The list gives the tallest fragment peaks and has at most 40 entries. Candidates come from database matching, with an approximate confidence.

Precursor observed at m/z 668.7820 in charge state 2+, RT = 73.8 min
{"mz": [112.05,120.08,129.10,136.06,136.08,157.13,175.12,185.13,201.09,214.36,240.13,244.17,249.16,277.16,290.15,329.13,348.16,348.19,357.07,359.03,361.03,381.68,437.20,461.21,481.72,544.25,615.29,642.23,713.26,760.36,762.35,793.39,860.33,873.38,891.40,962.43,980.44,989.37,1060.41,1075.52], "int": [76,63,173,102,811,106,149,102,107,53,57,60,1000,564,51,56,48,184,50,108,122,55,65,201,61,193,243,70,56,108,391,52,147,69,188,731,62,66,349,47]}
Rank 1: YLAEFAT[+79.9663]GNDR
Confidence: firm, 99%
Modified residues: phosphorylation on T7 | Calculated monoisotopic mass: 1335.5496 Da | Mass error: -0.1 ppm | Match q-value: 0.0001 | Order taken from the database: Y1-L2, G8-N9
Fragment annotation: 249.16 [a2]; 136.08 [imm Y]; 962.43 [y9-98]; 277.16 [b2]; 762.35 [y7-98]; 1060.41 [y9]; 615.29 [y6-98]; 461.21 [y4]; 544.25 [y5-98]; 891.40 [y8-98]; 348.19 [b3]; 175.12 [y1]; 860.33 [y7]; 201.09 [AE internal]; 157.13 [LA-28 internal]; 185.13 [LA internal]; 642.23 [y5]; 989.37 [y8]; 120.08 [imm F]; 481.72 [y9-98(2+)]; 713.26 [y6]; 381.68 [y7-98(2+)]; 290.15 [y2]; 348.16 [AEF internal]; 1075.52 [y10-98]

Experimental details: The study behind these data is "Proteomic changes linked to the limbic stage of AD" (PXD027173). This sample is of Homo sapiens origin. Experimental condition: material: brain tissue, hippocampal formation; clinical group: Alzheimer's disease (Braak stage III-IV); extract: Fe(III)-IMAC phosphopeptide enrichment. Digestion of the proteins employed trypsin. Instrument: Q Exactive HF, HCD.